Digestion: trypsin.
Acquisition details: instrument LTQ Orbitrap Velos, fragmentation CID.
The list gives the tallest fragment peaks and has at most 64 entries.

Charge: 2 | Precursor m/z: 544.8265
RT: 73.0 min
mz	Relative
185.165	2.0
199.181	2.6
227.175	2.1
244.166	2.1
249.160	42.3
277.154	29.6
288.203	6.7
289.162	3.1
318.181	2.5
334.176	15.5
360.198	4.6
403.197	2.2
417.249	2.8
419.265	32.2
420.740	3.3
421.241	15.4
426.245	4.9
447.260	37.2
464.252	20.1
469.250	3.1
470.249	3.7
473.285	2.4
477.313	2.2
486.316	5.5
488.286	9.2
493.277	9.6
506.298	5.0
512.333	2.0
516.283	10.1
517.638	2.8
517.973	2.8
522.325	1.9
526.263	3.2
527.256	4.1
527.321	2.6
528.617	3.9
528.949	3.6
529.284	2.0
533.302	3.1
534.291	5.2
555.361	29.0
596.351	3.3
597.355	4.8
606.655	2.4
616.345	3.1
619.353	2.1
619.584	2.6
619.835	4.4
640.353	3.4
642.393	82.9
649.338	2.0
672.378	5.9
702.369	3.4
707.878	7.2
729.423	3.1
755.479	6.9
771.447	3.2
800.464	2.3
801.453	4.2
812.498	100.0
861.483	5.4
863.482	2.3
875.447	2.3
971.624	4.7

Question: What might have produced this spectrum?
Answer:
  LYGISPAVLR (confidence 99%)

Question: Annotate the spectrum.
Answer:
812.498  y8
642.393  y6
249.160  a2
447.260  b4
419.265  a4
277.154  b2
555.361  y5
334.176  b3
516.283  b5-H2O
488.286  y9(2+)
755.479  y7
288.203  y2
534.291  b5
506.298  a5
801.453  b8

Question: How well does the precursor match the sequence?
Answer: The calculated value is m/z 544.8268, and the resulting error is -0.5 ppm.

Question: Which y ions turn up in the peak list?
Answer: y2, y5, y6, y7, y8 and y9.

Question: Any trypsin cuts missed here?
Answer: Count: 0.